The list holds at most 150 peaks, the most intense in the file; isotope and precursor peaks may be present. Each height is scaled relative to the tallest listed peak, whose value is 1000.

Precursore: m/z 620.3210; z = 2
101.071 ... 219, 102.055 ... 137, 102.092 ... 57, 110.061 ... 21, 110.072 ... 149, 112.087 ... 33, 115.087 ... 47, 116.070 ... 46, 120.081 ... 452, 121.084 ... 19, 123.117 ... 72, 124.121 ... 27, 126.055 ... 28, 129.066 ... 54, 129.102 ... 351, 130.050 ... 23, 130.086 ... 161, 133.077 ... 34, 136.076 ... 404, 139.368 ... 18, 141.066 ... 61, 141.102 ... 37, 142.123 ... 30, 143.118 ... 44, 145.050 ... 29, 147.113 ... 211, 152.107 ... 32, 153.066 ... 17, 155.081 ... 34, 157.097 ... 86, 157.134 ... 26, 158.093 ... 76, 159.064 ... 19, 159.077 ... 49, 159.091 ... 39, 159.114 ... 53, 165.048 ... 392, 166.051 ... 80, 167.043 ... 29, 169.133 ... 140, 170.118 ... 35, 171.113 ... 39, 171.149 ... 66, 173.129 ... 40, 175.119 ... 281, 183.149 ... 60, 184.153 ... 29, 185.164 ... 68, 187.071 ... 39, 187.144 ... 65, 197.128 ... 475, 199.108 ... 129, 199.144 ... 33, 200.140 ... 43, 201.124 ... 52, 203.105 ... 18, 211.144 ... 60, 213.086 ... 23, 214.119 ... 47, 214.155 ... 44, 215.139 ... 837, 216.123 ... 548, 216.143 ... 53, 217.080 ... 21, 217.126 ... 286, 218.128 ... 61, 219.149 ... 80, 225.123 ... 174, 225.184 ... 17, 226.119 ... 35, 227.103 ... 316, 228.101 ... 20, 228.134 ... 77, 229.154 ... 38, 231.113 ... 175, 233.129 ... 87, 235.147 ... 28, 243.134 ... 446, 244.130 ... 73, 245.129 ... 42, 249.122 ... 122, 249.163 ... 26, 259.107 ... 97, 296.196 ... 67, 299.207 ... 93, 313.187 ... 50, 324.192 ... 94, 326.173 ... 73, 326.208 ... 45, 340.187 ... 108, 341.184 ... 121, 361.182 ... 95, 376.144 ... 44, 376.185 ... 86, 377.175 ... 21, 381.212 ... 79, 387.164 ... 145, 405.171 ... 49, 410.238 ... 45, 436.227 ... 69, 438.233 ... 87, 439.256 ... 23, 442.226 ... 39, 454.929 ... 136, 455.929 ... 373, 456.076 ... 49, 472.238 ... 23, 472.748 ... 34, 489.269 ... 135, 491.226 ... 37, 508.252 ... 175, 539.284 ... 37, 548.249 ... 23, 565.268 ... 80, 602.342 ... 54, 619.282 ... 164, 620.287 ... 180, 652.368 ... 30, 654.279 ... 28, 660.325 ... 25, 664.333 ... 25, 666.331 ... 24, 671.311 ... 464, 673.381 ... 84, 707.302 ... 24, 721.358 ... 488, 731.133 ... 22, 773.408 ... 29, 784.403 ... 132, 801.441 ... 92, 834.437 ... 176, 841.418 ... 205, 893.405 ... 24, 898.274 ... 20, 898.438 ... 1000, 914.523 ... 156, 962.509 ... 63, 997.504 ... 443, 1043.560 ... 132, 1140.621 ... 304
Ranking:
1. ELVGGIYFGER (confident)
PTMs: none | Molecular formula: C57H86N14O17 | Explained intensity: 37% | Residues whose order the peaks leave open: E1-L2, G9-E10
Fragment assignments: 102.06 a1, 112.09 imm R-NH3, 120.08 imm F, 121.08 imm F iso1, 136.08 imm Y, 158.09 y1-NH3, 175.12 y1, 214.12 int(VGG), 215.14 a2, 216.14 a2 iso1, 225.12 b2-H2O, 228.13 int(GGI), 243.13 b2, 324.19 b3-H2O, 361.18 y3, 381.21 b4-H2O, 438.23 b5-H2O, 491.23 y4-NH3, 508.25 y4, 654.28 y5-NH3, 671.31 y5, 784.40 y6, 841.42 y7, 898.44 y8, 997.50 y9

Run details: Organism: Saccharomycopsis capsularis. The study asks whether the tRNA-Leu(CAG) gene retained in Saccharomycopsis yeasts takes part in translation of CUG codons, which are normally read as serine. This dataset holds proteomics of S. capsularis strain CBS5638 grown vegetatively, with peptide fractions and a whole cell lysate analysed to check whether CUG sites are translated as Ser or Leu. Enzymatic digestion was performed using trypsin. Source instrument: Q Exactive. Where isotope peaks gave a fragment's charge, it was converted to its singly charged m/z.